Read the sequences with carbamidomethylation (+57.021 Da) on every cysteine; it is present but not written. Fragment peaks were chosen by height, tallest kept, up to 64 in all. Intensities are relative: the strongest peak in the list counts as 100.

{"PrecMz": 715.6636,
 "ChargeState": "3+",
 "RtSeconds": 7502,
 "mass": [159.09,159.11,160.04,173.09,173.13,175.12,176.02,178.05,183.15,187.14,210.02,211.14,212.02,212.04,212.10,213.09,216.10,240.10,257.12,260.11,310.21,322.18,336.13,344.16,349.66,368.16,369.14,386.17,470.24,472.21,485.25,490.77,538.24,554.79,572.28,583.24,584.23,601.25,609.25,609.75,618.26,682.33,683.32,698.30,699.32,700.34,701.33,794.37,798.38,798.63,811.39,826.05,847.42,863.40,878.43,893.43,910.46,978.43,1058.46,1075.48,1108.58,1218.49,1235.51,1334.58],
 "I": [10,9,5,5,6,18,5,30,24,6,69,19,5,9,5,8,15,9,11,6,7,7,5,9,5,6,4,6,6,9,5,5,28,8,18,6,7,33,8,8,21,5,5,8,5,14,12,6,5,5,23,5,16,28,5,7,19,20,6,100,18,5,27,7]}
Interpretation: SQQQEPLVCPN(+0.98)YQSYFR, very strong
Modified residues: deamidation on N11
Intensity explained: 67%
Cleavages seen: 14 of 16
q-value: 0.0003
Order taken from the database: S1-Q2, P6-L7
Interpreted peaks:
y1	175.12
int PL-CO	183.15
int PL	211.14
int PN(+0.98)	213.09
b2	216.10
int QQ	257.12
int VC	260.11
int PLV	310.21
y2	322.18
b3	344.16
int QQE-H2O	368.16
int QQE	386.17
int PLVC	470.24
b4	472.21
y3	485.25
y8++	538.24
y4	572.28
b5-H2O	583.24
b5-NH3	584.23
b5	601.25
y9-H2O++	609.25
y9-NH3++	609.75
y9++	618.26
y5-H2O	682.33
y5-NH3	683.32
y5	700.34
b7-NH3	794.37
b7	811.39
y6	863.40
b8-NH3	893.43
b8	910.46
y7	978.43
y8-NH3	1058.46
y8	1075.48
y9-NH3	1218.49
y9	1235.51
y10	1334.58

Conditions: Species listed for the study: Homo sapiens and Mus musculus. Enzymatic digestion was performed using trypsin. Tandem mass spectra were obtained on Q Exactive.